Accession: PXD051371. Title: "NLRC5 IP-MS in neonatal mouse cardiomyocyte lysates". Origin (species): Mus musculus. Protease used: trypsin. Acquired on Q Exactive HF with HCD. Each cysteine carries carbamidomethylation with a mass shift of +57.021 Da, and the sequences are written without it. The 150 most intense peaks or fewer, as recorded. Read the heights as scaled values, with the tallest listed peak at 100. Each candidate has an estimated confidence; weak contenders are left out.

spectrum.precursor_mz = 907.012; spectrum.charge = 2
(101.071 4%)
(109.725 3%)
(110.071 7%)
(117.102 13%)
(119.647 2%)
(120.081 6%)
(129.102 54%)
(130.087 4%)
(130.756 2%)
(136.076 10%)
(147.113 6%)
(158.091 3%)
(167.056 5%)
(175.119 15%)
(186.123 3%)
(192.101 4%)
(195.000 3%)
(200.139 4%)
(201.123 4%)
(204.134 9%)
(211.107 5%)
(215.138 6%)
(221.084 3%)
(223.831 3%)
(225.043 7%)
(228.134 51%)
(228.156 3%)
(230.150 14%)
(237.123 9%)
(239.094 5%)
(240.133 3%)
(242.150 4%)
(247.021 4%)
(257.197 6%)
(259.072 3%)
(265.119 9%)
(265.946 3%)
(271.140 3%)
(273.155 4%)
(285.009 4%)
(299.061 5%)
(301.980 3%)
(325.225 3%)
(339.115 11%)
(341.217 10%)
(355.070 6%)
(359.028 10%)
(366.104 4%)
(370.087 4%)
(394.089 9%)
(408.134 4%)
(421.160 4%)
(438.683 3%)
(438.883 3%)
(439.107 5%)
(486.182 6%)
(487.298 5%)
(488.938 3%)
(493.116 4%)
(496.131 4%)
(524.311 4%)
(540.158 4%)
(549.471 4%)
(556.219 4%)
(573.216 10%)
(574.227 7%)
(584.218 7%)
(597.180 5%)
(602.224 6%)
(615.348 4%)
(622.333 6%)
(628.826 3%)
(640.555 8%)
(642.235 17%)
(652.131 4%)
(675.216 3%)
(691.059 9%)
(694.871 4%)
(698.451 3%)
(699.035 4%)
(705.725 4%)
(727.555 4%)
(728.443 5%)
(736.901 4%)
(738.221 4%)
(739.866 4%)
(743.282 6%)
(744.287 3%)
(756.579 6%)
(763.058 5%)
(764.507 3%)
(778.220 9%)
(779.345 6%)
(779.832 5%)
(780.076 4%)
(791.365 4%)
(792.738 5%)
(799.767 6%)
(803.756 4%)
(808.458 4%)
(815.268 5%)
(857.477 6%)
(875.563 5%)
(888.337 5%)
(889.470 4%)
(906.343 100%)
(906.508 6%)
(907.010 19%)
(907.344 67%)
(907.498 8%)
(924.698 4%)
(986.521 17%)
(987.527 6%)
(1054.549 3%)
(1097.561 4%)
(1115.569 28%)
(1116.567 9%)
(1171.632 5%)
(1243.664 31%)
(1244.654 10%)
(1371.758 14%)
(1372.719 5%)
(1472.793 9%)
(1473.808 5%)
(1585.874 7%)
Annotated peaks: {"228.134": "b2", "1243.664": "y11", "1115.569": "y10", "907.010": "precursor^2", "986.521": "y9", "175.119": "y1", "1371.758": "y12", "341.217": "b3", "1116.567": "y10 isotope", "1472.793": "y13", "1585.874": "y14", "857.477": "y8", "987.527": "y9 isotope", "622.333": "y11^2", "487.298": "y5", "211.107": "b2-NH3", "1473.808": "y13 isotope", "728.443": "y7", "242.150": "int. GAL", "1097.561": "y10-H2O", "736.901": "y13^2", "200.139": "a2", "615.348": "y6", "101.071": "imm(Q)", "698.451": "b6", "158.091": "y1-NH3"}
Peptide matches:
1. VQLTKKEEELQGALAR (confidence 99%)
Chemical formula: C78H137N23O26
Calculated monoisotopic mass: 1812.0105 Da
Matched intensity: 28%
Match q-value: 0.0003
Protein match: Myosin-10 (Myh10, Q61879)
Residues: 1083-1098
Species: Mus musculus
Measured neutral mass: 1812.009 Da
Stretches of unproven order: V1-Q2, G12-A15